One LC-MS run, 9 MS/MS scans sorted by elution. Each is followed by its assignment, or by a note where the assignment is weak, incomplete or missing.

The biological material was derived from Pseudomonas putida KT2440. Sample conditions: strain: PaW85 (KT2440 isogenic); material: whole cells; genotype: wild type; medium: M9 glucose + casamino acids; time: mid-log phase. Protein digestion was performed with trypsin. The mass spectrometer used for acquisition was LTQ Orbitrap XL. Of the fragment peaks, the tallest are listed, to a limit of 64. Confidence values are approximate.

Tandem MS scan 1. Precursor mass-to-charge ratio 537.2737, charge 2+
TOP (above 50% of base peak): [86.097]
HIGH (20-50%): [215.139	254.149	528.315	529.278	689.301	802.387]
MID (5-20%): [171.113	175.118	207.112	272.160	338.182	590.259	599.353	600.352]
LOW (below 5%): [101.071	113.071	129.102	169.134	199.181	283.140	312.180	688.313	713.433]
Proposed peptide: ASIIC(+57.02)PQER [90%]
Neutral mass: 1072.533 Da
Order not fixed by the main ion series: A1-I3, C5-E8
Matched peaks: imm(L/I) = 86.097, imm(Q) = 101.071, y1 = 175.118, b3-H2O = 254.149, b3 = 272.160, y5 = 689.301, y6 = 802.387

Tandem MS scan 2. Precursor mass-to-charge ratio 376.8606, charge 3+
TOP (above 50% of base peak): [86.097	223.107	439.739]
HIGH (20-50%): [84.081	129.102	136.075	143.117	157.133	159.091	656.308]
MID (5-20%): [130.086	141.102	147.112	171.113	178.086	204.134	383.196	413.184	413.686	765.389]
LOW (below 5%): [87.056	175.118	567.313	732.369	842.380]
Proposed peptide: SYIEREFGK [90%]
Neutral mass: 1127.560 Da
Order not fixed by the main ion series: S1-Y2, E4-F7
Matched peaks: imm(K-NH3) = 84.081, imm(L/I) = 86.097, y1-H2O = 129.102, y1-NH3 = 130.086, imm(Y) = 136.075, y1 = 147.112, y2 = 204.134, a2 = 223.107, y6 2+ = 383.196, y7 2+ = 439.739, y6 = 765.389

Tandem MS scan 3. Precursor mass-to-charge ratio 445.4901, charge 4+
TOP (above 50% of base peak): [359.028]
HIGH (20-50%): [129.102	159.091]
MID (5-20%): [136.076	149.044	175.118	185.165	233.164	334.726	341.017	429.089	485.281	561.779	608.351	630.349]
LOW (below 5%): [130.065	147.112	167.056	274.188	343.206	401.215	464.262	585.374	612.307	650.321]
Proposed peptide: KTNLVDHYLSAGAVYK [55%]
Neutral mass: 1777.931 Da
Matched peaks: y1-H2O = 129.102, imm(Y) = 136.076, y1 = 147.112, y6 = 608.351, y11 2+ = 612.307

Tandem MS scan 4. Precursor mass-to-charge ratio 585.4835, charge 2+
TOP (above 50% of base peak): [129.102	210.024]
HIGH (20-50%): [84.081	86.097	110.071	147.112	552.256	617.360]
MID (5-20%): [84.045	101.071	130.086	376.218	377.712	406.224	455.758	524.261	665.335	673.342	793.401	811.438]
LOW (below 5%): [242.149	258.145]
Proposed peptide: not identified
Neutral mass: 1168.952 Da

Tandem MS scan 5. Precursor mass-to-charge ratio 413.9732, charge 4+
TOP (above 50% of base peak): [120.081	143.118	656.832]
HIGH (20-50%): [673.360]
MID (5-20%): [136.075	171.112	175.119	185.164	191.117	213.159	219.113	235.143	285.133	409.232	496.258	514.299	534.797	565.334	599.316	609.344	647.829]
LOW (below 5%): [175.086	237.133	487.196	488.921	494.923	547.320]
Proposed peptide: GLGLDEVREHTSAIR [85%] / GLGLEDVREHTSAIR [10%]
Different peptides fit this precursor.
Neutral mass: 1651.864 Da
Order not fixed by the main ion series: G1-L2, G3-L4, V7-H10, T11-S12, A13-I14
Matched peaks under the best match: a2 = 143.118, b2 = 171.112, y1 = 175.119, y13 3+ = 494.923, y9 2+ = 534.797, y5 = 547.320, y10 2+ = 599.316, b12 2+ = 647.829, y11 2+ = 656.832

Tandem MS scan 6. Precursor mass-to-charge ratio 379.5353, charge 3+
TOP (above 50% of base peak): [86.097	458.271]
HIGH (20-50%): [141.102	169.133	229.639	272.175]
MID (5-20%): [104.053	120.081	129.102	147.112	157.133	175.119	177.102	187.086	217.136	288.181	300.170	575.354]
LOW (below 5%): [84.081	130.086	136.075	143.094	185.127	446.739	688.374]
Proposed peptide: no reliable match
Neutral mass: 1135.584 Da

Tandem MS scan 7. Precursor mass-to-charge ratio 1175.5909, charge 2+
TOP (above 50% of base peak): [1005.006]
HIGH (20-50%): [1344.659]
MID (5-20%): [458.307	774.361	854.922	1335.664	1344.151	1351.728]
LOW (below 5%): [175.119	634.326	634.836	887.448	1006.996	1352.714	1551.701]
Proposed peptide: no confident match
Neutral mass: 2349.167 Da

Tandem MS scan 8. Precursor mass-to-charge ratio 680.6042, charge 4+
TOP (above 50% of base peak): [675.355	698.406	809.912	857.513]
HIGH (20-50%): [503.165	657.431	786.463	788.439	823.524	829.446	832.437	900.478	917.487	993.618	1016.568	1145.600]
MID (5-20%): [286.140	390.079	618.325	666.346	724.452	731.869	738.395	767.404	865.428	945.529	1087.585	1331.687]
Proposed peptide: no reliable match
Neutral mass: 2718.388 Da

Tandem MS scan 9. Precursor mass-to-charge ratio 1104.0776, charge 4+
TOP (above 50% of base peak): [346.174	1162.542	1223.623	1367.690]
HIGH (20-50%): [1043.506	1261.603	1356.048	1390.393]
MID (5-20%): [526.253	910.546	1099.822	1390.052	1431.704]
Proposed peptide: no peptide assigned
Neutral mass: 4412.281 Da